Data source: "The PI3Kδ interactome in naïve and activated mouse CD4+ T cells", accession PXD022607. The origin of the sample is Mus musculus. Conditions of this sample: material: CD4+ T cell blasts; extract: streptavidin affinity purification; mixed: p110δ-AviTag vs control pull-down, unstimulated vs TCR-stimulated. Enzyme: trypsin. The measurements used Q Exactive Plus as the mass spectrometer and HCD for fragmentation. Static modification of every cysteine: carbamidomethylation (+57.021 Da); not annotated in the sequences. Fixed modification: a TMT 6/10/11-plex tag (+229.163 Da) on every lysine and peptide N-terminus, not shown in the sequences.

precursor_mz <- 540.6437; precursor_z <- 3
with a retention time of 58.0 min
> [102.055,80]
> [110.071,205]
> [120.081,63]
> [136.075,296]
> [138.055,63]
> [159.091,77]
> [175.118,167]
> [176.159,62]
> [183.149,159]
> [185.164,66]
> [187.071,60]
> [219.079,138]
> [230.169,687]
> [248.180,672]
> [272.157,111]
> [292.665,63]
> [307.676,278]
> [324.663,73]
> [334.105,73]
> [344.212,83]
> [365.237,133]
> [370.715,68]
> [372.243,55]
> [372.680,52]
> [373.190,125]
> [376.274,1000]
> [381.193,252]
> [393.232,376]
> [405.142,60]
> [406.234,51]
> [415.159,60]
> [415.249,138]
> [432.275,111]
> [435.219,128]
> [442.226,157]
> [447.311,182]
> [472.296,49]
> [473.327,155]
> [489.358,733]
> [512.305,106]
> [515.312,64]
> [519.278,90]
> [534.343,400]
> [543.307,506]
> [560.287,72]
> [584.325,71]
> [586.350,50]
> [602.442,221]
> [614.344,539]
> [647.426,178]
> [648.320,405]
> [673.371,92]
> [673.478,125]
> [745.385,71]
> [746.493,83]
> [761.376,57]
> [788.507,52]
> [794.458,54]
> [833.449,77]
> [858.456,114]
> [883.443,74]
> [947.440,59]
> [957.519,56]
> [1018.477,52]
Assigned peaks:
ion	m/z
y1	376.274
y2	489.358
intact tag	230.169
b4	614.344
b3	543.307
y3	602.442
b2	415.249
y4	673.478
b1	344.212
b7-CH4SO	883.443
internal-M[Oxidation]AD	334.105
a3	515.312
internal-AM[Oxidation]AD	405.142
b7	947.440
b5	761.376
b8	1018.477
y5	788.507
a4	586.350
Sequences that fit:
1. NAQAM[Oxidation]ADALLK (high)
PTMs: oxidation on M5
Bonds covered: 10 of 10
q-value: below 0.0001
Protein match: Serine hydroxymethyltransferase, mitochondrial (Shmt2, Q9CZN7)
Taxon: Mus musculus